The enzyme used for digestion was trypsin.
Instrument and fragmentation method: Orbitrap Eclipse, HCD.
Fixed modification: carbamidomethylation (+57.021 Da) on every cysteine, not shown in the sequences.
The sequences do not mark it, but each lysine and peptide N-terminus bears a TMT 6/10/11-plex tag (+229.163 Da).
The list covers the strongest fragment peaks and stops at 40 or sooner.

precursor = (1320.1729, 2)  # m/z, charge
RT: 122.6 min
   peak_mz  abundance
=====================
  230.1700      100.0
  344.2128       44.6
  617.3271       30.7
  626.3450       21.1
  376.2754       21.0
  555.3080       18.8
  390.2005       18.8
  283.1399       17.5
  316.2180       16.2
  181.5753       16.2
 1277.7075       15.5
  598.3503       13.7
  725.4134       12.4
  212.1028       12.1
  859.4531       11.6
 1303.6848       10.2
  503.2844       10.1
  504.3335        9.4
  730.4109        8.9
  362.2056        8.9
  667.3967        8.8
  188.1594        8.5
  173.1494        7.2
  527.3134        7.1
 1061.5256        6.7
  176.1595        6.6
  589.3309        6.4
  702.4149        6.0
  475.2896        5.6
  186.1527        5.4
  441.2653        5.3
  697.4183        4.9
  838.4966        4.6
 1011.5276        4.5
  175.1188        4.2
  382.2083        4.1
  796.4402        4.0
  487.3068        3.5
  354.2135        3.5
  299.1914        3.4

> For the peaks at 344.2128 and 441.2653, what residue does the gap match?
The two peaks differ by 97.0525; this matches proline (P), residue mass 97.0528.

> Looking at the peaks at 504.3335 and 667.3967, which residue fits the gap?
The match is tyrosine (Y): gap 163.0632, residue mass 163.0633.

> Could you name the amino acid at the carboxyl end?
Residue: lysine (K).

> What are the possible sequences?
#1 NPNAVLTCVDDSLSQEYQK: confident, 99%

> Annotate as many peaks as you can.
376.2754: y1 | 504.3335: y2 | 667.3967: y3 | 796.4402: y4 | 1011.5276: y6 | 344.2128: b1 | 441.2653: b2 | 555.3080: b3 | 626.3450: b4 | 725.4134: b5 | 838.4966: b6 | 487.3068: y2-NH3 | 316.2180: a1 | 527.3134: a3 | 598.3503: a4 | 697.4183: a5 | 283.1399: int PNA | 382.2083: int PNAV | 230.1700: whole tag

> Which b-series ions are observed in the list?
b1, b2, b3, b4, b5 and b6.

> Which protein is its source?
Ras GTPase-activating-like protein IQGAP2 (Iqgap2, Q3UQ44), residues 239 to 257.

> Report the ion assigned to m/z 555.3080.
m/z 555.3080 is labelled b3, which refers to the first 3 residues (NPN), charge 1+.